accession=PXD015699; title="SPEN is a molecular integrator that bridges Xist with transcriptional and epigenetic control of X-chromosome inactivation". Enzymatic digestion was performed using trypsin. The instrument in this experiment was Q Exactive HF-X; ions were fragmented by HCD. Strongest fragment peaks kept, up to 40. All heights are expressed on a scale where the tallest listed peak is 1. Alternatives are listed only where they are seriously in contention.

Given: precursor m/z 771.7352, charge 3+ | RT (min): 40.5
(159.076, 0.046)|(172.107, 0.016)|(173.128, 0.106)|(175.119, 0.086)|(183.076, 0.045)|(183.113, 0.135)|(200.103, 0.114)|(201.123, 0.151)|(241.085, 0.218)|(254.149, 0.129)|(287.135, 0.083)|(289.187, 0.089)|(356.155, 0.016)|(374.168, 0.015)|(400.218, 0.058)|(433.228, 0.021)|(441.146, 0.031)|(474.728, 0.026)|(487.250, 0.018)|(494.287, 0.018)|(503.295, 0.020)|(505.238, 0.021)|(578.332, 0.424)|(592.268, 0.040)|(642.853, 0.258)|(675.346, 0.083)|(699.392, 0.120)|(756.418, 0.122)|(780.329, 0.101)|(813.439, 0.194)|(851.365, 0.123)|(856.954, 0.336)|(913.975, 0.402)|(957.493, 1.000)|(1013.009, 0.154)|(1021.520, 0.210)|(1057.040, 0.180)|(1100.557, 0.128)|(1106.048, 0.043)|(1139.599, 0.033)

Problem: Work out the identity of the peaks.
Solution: 175.119 is y1, 503.295 is y5, 494.287 is y10^2, 578.332 is y12^2, 642.853 is y13^2, 699.392 is y14^2, 756.418 is y15^2, 813.439 is y16^2, 856.954 is y17^2, 913.975 is y18^2, 957.493 is y19^2, 1021.520 is y20^2, 1057.040 is y21^2, 1100.557 is y22^2, 201.123 is b2, 400.218 is b4, 487.250 is b5, 1013.009 is y20-NH3^2, 183.113 is b2-H2O, 254.149 is b3-H2O, 173.128 is a2, 159.076 is internal-SA, 172.107 is internal-AQ-CO, 200.103 is internal-AQ, 287.135 is internal-SAQ, 374.168 is internal-SAQS

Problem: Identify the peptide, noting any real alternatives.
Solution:
1) LSAQSNSNNIEPARTAGVSGLAR (99%)

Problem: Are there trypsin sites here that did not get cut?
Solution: 1, C-terminal to R14.

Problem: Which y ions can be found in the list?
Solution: y1, y5, y10, y12, y13, y14, y15, y16, y17, y18, y19, y20, y21 and y22.

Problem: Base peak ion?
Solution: m/z 957.493 is labelled y19^2, which refers to the last 19 residues (SNSNNIEPARTAGVSGLAR), charge 2+.

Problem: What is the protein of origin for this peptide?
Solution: E3 ubiquitin-protein ligase TRIP12 (Trip12, G5E870), residues 1086 to 1108.